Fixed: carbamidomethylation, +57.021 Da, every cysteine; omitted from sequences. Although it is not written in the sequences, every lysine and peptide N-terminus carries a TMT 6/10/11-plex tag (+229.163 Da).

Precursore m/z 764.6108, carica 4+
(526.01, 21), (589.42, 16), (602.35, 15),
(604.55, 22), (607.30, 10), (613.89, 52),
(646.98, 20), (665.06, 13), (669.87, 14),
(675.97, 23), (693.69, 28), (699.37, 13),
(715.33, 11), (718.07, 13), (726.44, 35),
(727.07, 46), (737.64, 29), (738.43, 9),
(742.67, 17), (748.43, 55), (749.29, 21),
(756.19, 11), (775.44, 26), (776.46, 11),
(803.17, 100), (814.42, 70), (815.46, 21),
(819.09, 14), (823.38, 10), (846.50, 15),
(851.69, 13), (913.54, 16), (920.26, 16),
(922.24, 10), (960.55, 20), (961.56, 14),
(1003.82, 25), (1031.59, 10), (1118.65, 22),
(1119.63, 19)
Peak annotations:
  589.42 y5
  775.44 y6 +W
  846.50 y7 +A
  960.55 y8 +N
  1031.59 y9 +A
  1118.65 y10 +S
  726.44 y13^2 +PHV
  922.24 y16^2 +DFE
  1003.82 y17^2 +Y
  748.43 y19^3 +VH
  819.09 y21^3 +PD
  602.35 b3 +DQE
  699.37 b4 +P
  814.42 b5 +D
  913.54 b6 +V
  526.01 b7^2 +H
  665.06 b9^2 +YD
  803.17 b11^2 +FE
  851.69 b12^2 +P
  920.26 b13^2 +H
  613.89 b13^3
  776.46 y6 M+1
  815.46 b5 M+1
  961.56 y8 M+1
  1119.63 y10 M+1
Candidate: DQEPDVHYDFEPHVSANAWSPVMR (99%)
Elemental formula: C133[13C]4H196N35[15N]O42S | Calculated monoisotopic mass: 3054.4133 Da | Precursor error: +0.3 ppm | Explained intensity: 69% | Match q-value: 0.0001 | Source protein: Rho GTPase-activating protein 45 (ARHGAP45, Q92619) | Location: 550-573 | Organism: Homo sapiens | Precursor neutral mass: 3054.414 Da | Residues whose order the peaks leave open: D1-E3, F10-E11, S20-R24

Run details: Sampled organism(s): Homo sapiens. The sample was digested using trypsin. For these measurements the instrument was Orbitrap Fusion Lumos and fragmentation was done by CID. The fragment scans are low resolution (about ±0.5 m/z).